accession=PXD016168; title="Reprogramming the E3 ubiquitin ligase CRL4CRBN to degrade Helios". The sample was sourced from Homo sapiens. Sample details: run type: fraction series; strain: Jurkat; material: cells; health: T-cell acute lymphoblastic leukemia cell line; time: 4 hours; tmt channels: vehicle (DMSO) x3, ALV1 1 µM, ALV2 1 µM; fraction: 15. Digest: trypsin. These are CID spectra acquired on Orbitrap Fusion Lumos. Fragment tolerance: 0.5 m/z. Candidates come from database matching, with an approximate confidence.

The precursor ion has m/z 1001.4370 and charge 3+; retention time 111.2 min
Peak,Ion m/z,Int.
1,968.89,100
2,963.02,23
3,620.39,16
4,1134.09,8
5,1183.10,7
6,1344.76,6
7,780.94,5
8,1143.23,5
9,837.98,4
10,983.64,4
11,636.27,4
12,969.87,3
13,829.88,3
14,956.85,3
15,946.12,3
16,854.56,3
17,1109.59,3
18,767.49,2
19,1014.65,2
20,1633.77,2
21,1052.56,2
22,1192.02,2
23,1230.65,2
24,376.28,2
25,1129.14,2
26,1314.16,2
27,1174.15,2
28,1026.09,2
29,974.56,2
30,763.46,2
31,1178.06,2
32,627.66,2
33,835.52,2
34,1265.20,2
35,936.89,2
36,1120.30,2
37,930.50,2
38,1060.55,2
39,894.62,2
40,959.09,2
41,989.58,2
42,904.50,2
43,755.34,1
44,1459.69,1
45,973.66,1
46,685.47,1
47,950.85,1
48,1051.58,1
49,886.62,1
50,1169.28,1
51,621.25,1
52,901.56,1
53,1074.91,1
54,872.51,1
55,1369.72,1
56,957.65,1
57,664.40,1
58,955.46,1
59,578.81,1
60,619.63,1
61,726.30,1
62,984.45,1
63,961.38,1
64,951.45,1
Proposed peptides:
#1 [TMT6plex]-AVSGYQS[Phospho]HDDSSDNSEC[Carbamidomethyl]SFPFK[TMT6plex]	0.80
#2 [TMT6plex]-AVS[Phospho]GYQSHDDSSDNSEC[Carbamidomethyl]SFPFK[TMT6plex]	0.15
Species: Homo sapiens | Observed mass: 3001.289 Da
Fragment matches (top candidate): {"precursor-H3PO4+++": 968.89, "y(3)+": 620.39, "b(19)-H2O++": 1183.10, "y(9)+": 1344.76, "b(13)-H3PO4++": 780.94, "b(19)-H3PO4++": 1143.23, "b(14)-H3PO4++": 837.98, "b(10)-H3PO4++": 636.27, "b(13)++": 829.88, "b(16)-H3PO4++": 946.12, "y(5)+": 854.56, "b(18)-H2O++": 1109.59, "y(4)+": 767.49, "y(6)+": 1014.65, "y(12)+": 1633.77, "y(8)+": 1230.65, "y(1)+": 376.28, "b(21)++": 1314.16, "b(17)-H3PO4++": 1026.09, "b(7)-H3PO4+": 904.50, "y(3)+ M+1": 621.25}